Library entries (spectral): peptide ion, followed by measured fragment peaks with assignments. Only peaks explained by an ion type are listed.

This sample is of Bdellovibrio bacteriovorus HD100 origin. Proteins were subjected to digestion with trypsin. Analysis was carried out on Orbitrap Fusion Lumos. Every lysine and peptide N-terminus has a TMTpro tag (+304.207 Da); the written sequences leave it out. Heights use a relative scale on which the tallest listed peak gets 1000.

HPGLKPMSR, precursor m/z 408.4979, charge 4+
- 110.071 (int. 194) H immonium
- 155.081 (int. 310) int. PG
- 221.640 (int. 140) b1^2
- 245.124 (int. 62) y2-NH3
- 268.165 (int. 94) int. PGL
- 298.677 (int. 229) b3^2
- 305.214 (int. 531) whole tag
- 381.249 (int. 36) b5^3
- 393.190 (int. 80) y3
- 397.239 (int. 40) y8^3
- 414.278 (int. 593) a1
- 442.273 (int. 824) b1
- 461.776 (int. 224) y5^2
- 473.215 (int. 103) y4-NH3
- 490.243 (int. 1000) y4
- 518.319 (int. 147) y6^2
- 546.393 (int. 32) int. LK
- 546.828 (int. 444) y7^2
- 595.355 (int. 296) y8^2
- 603.414 (int. 132) int. GLK
- 700.466 (int. 36) int. PGLK
Conf.: 99%

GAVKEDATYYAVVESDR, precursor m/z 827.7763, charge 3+
- 362.237 (int. 133) b1
- 377.178 (int. 433) y3
- 433.274 (int. 236) b2
- 482.827 (int. 154) b4^2
- 506.221 (int. 231) y4
- 532.342 (int. 232) b3
- 547.346 (int. 128) b5^2
- 604.862 (int. 927) b6^2
- 605.289 (int. 306) y5
- 640.380 (int. 253) b7^2
- 681.897 (int. 209) b8-H2O^2
- 690.904 (int. 330) b8^2
- 704.359 (int. 213) y6
- 772.436 (int. 346) b9^2
- 775.394 (int. 322) y7
- 821.773 (int. 189) p-H2O^3
- 853.967 (int. 331) b10^2
- 889.486 (int. 534) b11^2
- 938.458 (int. 303) y8
- 939.020 (int. 263) b12^2
- 975.488 (int. 149) y14^2
- 1101.520 (int. 303) y9
- 1202.568 (int. 203) y10
- 1273.608 (int. 1000) y11
- 1388.631 (int. 330) y12
- 1517.676 (int. 245) y13
Conf.: 99%